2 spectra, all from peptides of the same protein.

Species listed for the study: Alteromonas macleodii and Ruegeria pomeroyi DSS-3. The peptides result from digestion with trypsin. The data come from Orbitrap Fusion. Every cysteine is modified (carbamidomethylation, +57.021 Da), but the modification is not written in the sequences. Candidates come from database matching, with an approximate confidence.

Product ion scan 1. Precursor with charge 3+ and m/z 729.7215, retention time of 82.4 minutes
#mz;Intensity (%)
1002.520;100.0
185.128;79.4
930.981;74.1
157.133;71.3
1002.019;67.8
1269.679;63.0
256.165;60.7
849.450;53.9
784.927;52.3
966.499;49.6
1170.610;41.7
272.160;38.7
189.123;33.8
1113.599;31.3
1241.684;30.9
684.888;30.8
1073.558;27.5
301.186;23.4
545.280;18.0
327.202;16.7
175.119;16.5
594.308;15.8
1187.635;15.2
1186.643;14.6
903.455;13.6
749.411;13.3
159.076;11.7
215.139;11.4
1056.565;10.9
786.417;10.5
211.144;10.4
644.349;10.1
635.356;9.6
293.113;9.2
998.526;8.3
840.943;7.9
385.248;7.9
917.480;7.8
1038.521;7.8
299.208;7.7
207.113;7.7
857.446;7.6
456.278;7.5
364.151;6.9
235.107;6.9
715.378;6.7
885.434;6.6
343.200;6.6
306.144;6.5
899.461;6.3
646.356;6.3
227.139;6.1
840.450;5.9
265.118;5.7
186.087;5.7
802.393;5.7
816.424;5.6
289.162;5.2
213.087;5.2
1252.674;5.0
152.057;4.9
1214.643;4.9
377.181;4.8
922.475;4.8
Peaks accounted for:
  175.119 y(1)
  289.162 y(2)
  545.280 y(5)
  644.349 y(6)
  715.378 y(7)
  816.424 y(8)
  917.480 y(9)
  1113.599 y(11)
  635.356 y(12)++
  684.888 y(13)++
  749.411 y(14)++
  784.927 y(15)++
  849.450 y(16)++
  930.981 y(17)++
  966.499 y(18)++
  1002.019 y(19)++
  185.128 b(2)
  256.165 b(3)
  327.202 b(4)
  899.461 y(9)-H2O
  840.450 y(16)-H2O++
  840.943 y(16)-NH3++
  922.475 y(17)-NH3++
  1252.674 b(12)-H2O
  157.133 a(2)
  299.208 a(4)
  186.087 int(GQ)
  207.113 int(AY-CO)
  235.107 int(AY)
  265.118 int(YE-CO)
  293.113 int(YE)
  306.144 int(AAY)
  364.151 int(AYE)
Sequence: ALAAYEAEVRPVTTAVGQANR
Estimated confidence: confident
Probably co-isolated: SAIIAVTREDGGVIG, charge 2, m/z 729.40; its peaks: b(2) 159.076, y(2) 189.123, b(3) 272.160, b(5) 456.278, y(9) 903.455, y(10) 1002.520, b(10) 1056.565, y(11) 1073.558, b(12) 1170.610, y(12) 1186.643, b(13) 1269.679

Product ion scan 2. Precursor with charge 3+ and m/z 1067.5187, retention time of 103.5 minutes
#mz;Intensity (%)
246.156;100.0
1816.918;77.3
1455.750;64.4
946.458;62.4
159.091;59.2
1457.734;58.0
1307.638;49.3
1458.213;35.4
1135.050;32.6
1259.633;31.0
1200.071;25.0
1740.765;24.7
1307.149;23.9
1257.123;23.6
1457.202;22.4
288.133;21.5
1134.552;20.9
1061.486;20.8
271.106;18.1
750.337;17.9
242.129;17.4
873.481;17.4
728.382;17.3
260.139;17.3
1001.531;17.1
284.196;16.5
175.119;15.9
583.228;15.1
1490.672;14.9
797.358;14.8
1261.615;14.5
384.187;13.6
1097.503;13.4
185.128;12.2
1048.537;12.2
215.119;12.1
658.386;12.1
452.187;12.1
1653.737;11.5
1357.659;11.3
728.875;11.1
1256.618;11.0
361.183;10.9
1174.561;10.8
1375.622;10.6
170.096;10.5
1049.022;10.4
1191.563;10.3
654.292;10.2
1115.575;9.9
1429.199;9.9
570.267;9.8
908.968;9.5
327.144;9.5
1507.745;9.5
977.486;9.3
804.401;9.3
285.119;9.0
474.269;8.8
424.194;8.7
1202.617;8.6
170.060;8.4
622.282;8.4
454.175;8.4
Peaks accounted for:
  175.119 y(1)
  246.156 y(2)
  361.183 y(3)
  474.269 y(4)
  658.386 y(6)
  873.481 y(8)
  1001.531 y(10)
  1115.575 y(11)
  1202.617 y(12)
  1259.633 y(13)
  1455.750 y(15)
  728.382 y(15)++
  1816.918 y(18)
  908.968 y(18)++
  977.486 y(19)++
  1048.537 y(21)++
  1134.552 y(23)++
  1200.071 y(24)++
  1256.618 y(25)++
  1307.149 y(26)++
  1457.202 y(30)++
  1507.745 y(31)++
  288.133 b(2)
  1191.563 y(24)-NH3++
  327.144 b(3)-H2O
  570.267 b(6)-H2O
  260.139 a(2)
  185.128 int(AI)
  159.091 imm. W
  1135.050 y(23)++ iso1
  1257.123 y(25)++ iso1
Sequence: WTGGSVTLMGDAAHPTYPVGSNGASQAILDAR
Estimated confidence: confident

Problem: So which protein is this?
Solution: Monooxygenase family protein (SPO0105, Q5LWR0, Ruegeria pomeroyi).

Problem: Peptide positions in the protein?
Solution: WTGGSVTLMGDAAHPTYPVGSNGASQAILDAR (288-319), ALAAYEAEVRPVTTAVGQANR (334-354).

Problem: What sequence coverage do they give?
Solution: covered=53; length=419 residues; coverage=13%